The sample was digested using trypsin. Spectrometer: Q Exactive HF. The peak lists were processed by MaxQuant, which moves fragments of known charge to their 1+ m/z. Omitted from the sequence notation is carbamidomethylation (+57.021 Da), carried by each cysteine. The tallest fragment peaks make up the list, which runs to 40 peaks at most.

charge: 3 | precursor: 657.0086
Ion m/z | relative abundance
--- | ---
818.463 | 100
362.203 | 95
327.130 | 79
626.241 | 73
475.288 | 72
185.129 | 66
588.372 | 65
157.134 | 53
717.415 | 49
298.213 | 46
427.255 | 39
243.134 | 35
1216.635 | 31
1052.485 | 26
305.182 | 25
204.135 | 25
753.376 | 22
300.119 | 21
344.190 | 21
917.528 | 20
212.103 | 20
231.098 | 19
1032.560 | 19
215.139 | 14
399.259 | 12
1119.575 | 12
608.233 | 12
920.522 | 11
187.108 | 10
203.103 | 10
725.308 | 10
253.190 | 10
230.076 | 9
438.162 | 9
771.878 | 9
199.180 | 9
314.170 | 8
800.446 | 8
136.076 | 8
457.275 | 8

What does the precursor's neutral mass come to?
Taking the proton mass 1.00728 off the m/z and then multiplying by 3 gives 1968.004 Da.

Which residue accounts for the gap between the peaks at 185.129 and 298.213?
The separation is 113.084, consistent with leucine or isoleucine (L/I) at residue mass 113.084.

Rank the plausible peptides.
ALLEPNDPSDVTEIIGTGK
Confidence in the match: very strong, 99%

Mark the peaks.
y2 = 204.135, y3 = 305.182, y4 = 362.203, y5 = 475.288, y6 = 588.372, y7 = 717.415, y8 = 818.463, y9 = 917.528, y10 = 1032.560, y12 = 1216.635, y15 2+ = 771.878, b2 = 185.129, b3 = 298.213, b4 = 427.255, b7 = 753.376, b10 = 1052.485, y2-NH3 = 187.108, y4-H2O = 344.190, y5-H2O = 457.275, y8-H2O = 800.446, a2 = 157.134, a4 = 399.259, int TE-CO = 203.103, int PN = 212.103, int LE-CO = 215.139, int ND = 230.076, int TE = 231.098, int LE = 243.134, int DPS = 300.119, int PND = 327.130, int PNDPSD = 626.241

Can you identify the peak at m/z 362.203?
Assignment for m/z 362.203: y4, i.e. the last 4 residues (GTGK), charge 1+.

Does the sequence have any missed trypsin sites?
The peptide contains none.

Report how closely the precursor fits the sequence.
m/z (calc) = 657.0090; error = -0.6 ppm.

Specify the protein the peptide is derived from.
Thiamine pyrimidine synthase (BJF96_g6495, A0AA45AKF8), residues 358 to 376; number of other genes with the same peptide: 1.